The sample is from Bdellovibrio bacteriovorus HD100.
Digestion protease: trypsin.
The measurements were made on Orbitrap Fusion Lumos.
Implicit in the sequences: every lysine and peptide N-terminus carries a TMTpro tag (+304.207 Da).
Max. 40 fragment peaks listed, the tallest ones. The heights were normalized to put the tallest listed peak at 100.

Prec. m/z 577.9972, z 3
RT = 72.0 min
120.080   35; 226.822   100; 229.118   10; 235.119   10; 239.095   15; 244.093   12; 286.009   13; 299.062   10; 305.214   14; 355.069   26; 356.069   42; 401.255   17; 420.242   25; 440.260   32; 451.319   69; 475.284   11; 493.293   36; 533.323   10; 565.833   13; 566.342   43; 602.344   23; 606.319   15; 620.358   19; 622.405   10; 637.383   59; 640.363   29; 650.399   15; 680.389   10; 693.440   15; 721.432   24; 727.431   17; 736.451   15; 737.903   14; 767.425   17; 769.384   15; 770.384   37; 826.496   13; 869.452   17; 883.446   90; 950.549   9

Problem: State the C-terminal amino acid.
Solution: It is lysine (K).

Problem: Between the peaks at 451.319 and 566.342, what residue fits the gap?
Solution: That is a gap of 115.023, so it matches aspartate (D) (residue mass 115.027).

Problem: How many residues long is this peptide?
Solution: The peptide has 10 residues.

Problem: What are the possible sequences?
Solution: TSFQDLVADK 99%

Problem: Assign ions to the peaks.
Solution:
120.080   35 [imm(F)]; 226.822   100 [?]; 229.118   10 [internal DL]; 235.119   10 [?]; 239.095   15 [?]; 244.093   12 [internal QD]; 286.009   13 [?]; 299.062   10 [?]; 305.214   14 [whole tag]; 355.069   26 [?]; 356.069   42 [?]; 401.255   17 [?]; 420.242   25 [?]; 440.260   32 [?]; 451.319   69 [y1]; 475.284   11 [b2-H2O]; 493.293   36 [b2]; 533.323   10 [?]; 565.833   13 [?]; 566.342   43 [y2]; 602.344   23 [?]; 606.319   15 [?]; 620.358   19 [?]; 622.405   10 [?]; 637.383   59 [y3]; 640.363   29 [b3]; 650.399   15 [?]; 680.389   10 [?]; 693.440   15 [?]; 721.432   24 [?]; 727.431   17 [?]; 736.451   15 [y4]; 737.903   14 [?]; 767.425   17 [?]; 769.384   15 [?]; 770.384   37 [?]; 826.496   13 [?]; 869.452   17 [?]; 883.446   90 [b5]; 950.549   9 [?]

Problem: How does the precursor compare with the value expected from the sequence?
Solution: The expected m/z is 577.9973, making the error -0.1 ppm.

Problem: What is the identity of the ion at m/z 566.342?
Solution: The identity of the m/z 566.342 peak is y2: the last 2 residues (DK), charge 1+.

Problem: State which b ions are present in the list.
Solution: b2, b3 and b5.